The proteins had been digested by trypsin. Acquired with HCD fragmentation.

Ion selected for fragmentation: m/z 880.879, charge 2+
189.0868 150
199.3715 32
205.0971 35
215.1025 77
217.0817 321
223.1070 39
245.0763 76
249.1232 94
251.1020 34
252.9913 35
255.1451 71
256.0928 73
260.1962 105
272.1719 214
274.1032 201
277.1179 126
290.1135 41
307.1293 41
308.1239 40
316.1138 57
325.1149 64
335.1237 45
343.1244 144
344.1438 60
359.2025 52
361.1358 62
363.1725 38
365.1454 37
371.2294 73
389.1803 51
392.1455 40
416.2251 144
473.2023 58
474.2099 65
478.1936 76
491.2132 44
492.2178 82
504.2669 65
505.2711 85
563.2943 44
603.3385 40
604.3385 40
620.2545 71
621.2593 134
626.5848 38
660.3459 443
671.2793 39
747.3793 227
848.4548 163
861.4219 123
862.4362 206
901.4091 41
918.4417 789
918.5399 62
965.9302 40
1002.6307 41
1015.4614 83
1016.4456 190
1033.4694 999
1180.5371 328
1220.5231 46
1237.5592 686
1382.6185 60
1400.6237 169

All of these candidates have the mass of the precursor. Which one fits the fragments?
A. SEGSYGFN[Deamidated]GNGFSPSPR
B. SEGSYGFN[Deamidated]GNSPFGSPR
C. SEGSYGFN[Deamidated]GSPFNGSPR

B = SEGSYGFN[Deamidated]GNSPFGSPR. Matched b and y ion counts: 12 for A, 15 for B and 12 for C.

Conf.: almost certain
Fragment ions: [(272.1719, "y2"), (359.2025, "y3"), (416.2251, "y4"), (563.2943, "y5"), (660.3459, "y6"), (747.3793, "y7"), (861.4219, "y8"), (918.4417, "y9"), (1033.4694, "y10"), (1180.5371, "y11"), (1237.5592, "y12"), (1400.6237, "y13"), (217.0817, "b2"), (274.1032, "b3"), (361.1358, "b4"), (255.1451, "y2-NH3"), (901.4091, "y9-NH3"), (1015.4614, "y10-H2O"), (1016.4456, "y10-NH3"), (1220.5231, "y12-NH3"), (1382.6185, "y13-H2O"), (256.0928, "b3-H2O"), (343.1244, "b4-H2O"), (189.0868, "a2"), (205.0971, "int GF"), (223.1070, "int SY-CO"), (251.1020, "int SY"), (290.1135, "int GSY-H2O"), (308.1239, "int GSY"), (365.1454, "int GSYG"), (389.1803, "int SPFG")]